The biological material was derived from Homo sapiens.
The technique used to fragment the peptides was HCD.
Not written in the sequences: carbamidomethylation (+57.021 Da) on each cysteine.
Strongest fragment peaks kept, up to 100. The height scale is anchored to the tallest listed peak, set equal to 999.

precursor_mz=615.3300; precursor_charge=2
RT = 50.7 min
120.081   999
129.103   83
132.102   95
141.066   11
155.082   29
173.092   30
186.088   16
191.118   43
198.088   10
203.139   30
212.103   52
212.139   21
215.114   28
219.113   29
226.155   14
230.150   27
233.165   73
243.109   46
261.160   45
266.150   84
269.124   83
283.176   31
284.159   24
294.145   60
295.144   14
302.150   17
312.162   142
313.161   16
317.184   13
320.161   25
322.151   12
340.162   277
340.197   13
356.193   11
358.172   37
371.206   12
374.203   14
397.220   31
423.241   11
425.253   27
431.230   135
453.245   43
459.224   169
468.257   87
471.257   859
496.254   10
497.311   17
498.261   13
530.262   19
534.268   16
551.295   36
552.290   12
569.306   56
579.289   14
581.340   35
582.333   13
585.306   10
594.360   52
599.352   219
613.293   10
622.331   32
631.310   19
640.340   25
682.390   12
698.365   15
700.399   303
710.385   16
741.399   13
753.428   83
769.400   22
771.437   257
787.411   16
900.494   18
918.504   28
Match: (pyro)-QSLFATKPGGGAL
Confidence in the match: very strong
Runners-up: -
Molecular formula: C56H88N14O17
Observed mass: 1228.645 Da
Stretches of unproven order: Q1-L3
Marked peaks: 120.081 (imm. F), 132.102 (y1), 155.082 (int PG), 173.092 (int AT), 186.088 (int GGA), 191.118 (int FA-28), 203.139 (y2), 212.103 (int PGG), 212.139 (int TK-18), 219.113 (int FA), 226.155 (int KP), 230.150 (int TK), 233.165 (int LF-28), 243.109 (int GGGA), 261.160 (int LF), 269.124 (int PGGG), 283.176 (int KPG), 284.159 (a3), 294.145 (b3-18), 302.150 (int FAT-18), 317.184 (y4), 320.161 (int FAT), 340.162 (int PGGGA), 340.197 (int KPGG), 374.203 (y5), 431.230 (a4), 459.224 (b4), 471.257 (y6), 530.262 (b5), 599.352 (y7), 613.293 (b6-18), 631.310 (b6), 682.390 (y8-18), 700.399 (y8), 741.399 (b7-18), 753.428 (y9-18), 771.437 (y9), 900.494 (y10-18), 918.504 (y10)